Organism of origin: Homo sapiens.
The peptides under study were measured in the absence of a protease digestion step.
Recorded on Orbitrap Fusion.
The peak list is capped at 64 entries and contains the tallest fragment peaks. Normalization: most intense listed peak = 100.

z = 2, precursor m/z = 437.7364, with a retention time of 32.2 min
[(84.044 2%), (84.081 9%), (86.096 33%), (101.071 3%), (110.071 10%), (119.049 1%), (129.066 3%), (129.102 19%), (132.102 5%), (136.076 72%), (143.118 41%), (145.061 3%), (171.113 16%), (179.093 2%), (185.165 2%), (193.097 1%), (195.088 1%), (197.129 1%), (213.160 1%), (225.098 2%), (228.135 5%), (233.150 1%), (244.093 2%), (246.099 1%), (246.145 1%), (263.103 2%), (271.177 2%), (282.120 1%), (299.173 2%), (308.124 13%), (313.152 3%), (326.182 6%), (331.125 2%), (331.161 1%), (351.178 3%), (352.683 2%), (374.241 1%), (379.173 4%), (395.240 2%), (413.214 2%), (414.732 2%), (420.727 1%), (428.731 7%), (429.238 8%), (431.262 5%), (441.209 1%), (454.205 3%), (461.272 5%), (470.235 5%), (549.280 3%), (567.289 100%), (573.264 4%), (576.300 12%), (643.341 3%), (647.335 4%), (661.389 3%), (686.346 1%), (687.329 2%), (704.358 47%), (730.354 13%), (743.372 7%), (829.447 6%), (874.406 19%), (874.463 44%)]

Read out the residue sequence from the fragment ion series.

Neutral precursor mass: 873.458 Da, from m/z 437.7364 at charge 2+.

Here is the y series, read from the C-terminus and starting from water plus a proton (19.018):
y1 132.102: +113.084 = L/I
y2 246.145: +114.043 = N
y3 374.241: +128.096 = K
y4 461.272: +87.031 = S
y5 576.300: +115.028 = D
y6 647.335: +71.035 = A
y7 704.358: +57.023 = G
Difference between MH+ and the last y ion: 170.11 = a gap that fits A + V, or G + L/I (order open)

The b-ion series, read from the N-terminus, with a start of 1.007 (one proton):
b2 171.113: +170.106 = a gap that fits A + V, or G + L/I (order open)
b3 228.135: +57.022 = G
b4 299.173: +71.038 = A
b ion 743.372: +444.199 = a gap (residues unknown)
Gap between the last b ion and the whole peptide (MH+, less water): 113.08 = L/I

So far the sequence reads (170.106 Da)GADSKNL, with masses in place of the unread parts. I and L are not distinguished.

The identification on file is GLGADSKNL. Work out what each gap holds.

Gap 170.106 -> GL (170.106)
The peptide's calculated mass is 873.456 Da.

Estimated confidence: 99%
Marked peaks: y1 132.10, y2 246.15, y3 374.24, y4 461.27, y5 576.30, y6 647.34, y7 704.36, y7(2+) 352.68, b2 171.11, b3 228.14, b4 299.17, b8 743.37, y7-18 686.35, y7-17 687.33, a2 143.12, a4 271.18, parent-18(2+) 428.73, parent 874.46, int. GAD 244.09, int. DSK-18 313.15, int. GADS 331.13, int. DSK 331.16, Imm-K-17 84.08, Imm-L/I 86.10
Another precursor seems to contribute: SGYPGSHGI, 2+, precursor 437.71. Ions: b2 145.06, b3 308.12, y3 326.18, y4 413.21, y5 470.24, y6 567.29, y7 730.35